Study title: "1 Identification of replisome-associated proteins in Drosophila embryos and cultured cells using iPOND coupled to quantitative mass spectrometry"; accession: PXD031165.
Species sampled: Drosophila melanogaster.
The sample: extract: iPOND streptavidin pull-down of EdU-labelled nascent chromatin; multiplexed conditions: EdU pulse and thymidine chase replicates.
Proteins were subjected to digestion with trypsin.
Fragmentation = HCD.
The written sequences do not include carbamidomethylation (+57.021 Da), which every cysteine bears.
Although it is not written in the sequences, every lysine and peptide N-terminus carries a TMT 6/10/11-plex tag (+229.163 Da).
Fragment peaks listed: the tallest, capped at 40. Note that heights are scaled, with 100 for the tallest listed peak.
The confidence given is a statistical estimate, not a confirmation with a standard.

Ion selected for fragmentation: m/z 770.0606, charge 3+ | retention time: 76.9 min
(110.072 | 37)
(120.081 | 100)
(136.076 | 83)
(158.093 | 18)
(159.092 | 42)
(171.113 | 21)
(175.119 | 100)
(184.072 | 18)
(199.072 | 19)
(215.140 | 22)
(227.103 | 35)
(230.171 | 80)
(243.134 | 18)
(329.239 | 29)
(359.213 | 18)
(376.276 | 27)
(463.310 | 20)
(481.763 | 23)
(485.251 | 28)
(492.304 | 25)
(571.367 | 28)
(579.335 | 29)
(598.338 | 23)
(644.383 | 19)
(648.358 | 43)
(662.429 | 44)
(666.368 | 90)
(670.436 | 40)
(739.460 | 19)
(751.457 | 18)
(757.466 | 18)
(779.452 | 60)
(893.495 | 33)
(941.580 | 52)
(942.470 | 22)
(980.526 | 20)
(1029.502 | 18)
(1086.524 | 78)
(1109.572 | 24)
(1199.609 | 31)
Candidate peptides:
1. VYSSLNSELGSSQEIFYR: 99%
Modified residues: only the fixed ones
Error: +0.6 ppm
Cleavages seen: 14 of 17
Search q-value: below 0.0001
Source protein: Dolichyl-diphosphooligosaccharide--protein glycosyltransferase subunit 2 (OstDelta, Q7K110)
Location: 113-130
Protein's organism: Drosophila melanogaster
Residues whose order the peaks leave open: S12-E14, F16-Y17
Peak annotations: 175.119 [y1], 485.251 [y3], 598.338 [y4], 942.470 [y7], 1029.502 [y8], 1086.524 [y9], 1199.609 [y10], 329.239 [b1], 492.304 [b2], 579.335 [b3], 666.368 [b4], 779.452 [b5], 893.495 [b6], 980.526 [b7], 1109.572 [b8], 158.093 [y1-NH3], 648.358 [b4-H2O], 751.457 [a5], 171.113 [internal-LG], 215.140 [internal-EL-CO], 243.134 [internal-EL], 120.081 [imm(F)], 136.076 [imm(Y)], 230.171 [tag ion]